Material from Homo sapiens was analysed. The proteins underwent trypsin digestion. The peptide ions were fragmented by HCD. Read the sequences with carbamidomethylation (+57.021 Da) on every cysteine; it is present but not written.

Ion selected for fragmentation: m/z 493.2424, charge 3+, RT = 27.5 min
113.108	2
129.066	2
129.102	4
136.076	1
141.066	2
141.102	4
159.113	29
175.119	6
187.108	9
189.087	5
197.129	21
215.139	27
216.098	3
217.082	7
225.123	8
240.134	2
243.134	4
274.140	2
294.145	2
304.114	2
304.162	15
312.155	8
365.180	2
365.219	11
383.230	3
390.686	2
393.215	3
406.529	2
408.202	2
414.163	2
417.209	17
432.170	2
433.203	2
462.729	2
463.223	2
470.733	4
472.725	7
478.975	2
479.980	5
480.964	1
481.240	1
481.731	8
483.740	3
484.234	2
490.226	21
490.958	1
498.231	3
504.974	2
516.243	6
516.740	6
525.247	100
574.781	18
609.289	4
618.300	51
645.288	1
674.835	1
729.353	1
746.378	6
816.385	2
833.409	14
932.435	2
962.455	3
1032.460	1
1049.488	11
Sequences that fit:
1. ELSVSESQKGEER | 99%
Molecular formula: C59H100N18O26 | Precursor mass error: -0.2 ppm | Share of listed intensity explained: 82% | Organism: Homo sapiens | Precursor neutral mass: 1476.705 Da | Residues the ladder does not order: Q8-K9
Fragment annotation: 159.113 -> internal SV-CO; 175.119 -> y1; 187.108 -> internal SV; 189.087 -> internal SE-CO; 215.139 -> a2; 216.098 -> internal SQ; 217.082 -> internal SE; 225.123 -> b2-H2O; 243.134 -> b2; 274.140 -> internal SVS; 304.114 -> internal SES; 304.162 -> y2; 312.155 -> b3-H2O; 365.180 -> y6-NH3 2+; 408.202 -> y7-H2O 2+; 417.209 -> y7 2+; 432.170 -> internal SESQ; 433.203 -> y3; 472.725 -> y8-H2O 2+; 481.731 -> y8 2+; 490.226 -> y4; 516.243 -> y9-H2O 2+; 516.740 -> y9-H2O 2+ isotope; 525.247 -> y9 2+; 574.781 -> y10 2+; 609.289 -> y11-H2O 2+; 618.300 -> y11 2+; 674.835 -> y12 2+; 729.353 -> y6-NH3; 746.378 -> y6; 816.385 -> y7-NH3; 833.409 -> y7; 962.455 -> y8; 1032.460 -> y9-NH3; 1049.488 -> y9